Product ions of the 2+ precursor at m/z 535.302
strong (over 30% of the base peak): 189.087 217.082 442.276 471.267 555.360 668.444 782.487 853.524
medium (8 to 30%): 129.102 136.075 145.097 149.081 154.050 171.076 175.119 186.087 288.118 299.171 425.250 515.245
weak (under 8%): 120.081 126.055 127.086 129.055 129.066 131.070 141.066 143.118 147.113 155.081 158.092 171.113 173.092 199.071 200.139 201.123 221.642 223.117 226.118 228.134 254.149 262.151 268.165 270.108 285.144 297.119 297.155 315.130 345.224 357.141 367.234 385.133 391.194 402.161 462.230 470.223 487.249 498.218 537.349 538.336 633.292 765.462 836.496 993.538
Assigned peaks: 442.276 y4, 555.360 y5, 217.082 b2, 853.524 y8, 189.087 a2, 782.487 y7, 668.444 y6, 175.119 y1, 425.250 y4-NH3, 186.087 int. AN, 288.118 b3, 299.171 int. ANL, 515.245 b5, 836.496 y8-NH3, 402.161 b4, 385.133 b4-NH3, 158.092 y1-NH3, 228.134 int. NL, 200.139 int. NL-CO, 487.249 a5, 268.165 int. LPG, 498.218 b5-NH3, 315.130 int. EAN, 765.462 y7-NH3, 155.081 int. PG, 127.086 int. PG-CO, 345.224 y3, 171.113 int. GL, 199.071 b2-H2O, 270.108 b3-H2O, 538.336 y5-NH3, 297.119 int. EAN-H2O, 143.118 int. GL-CO
First choice: SEANLLPGLR, probability 0.99
Modified residues: none
Share of listed intensity explained: 72%
Cleavages seen: 7 of 9
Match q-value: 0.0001
Source protein: TATA element modulatory factor 1 TATA binding domain-containing protein (AXG93_3017s1040, A0A176WHG9)
Measured neutral mass: 1068.589 Da
Residues the ladder does not order: S1-E2, G8-L9

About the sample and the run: Material from Marchantia polymorpha was analysed. Enzyme: trypsin. The mass spectrometer used was Orbitrap Exploris 480, with HCD as the fragmentation method.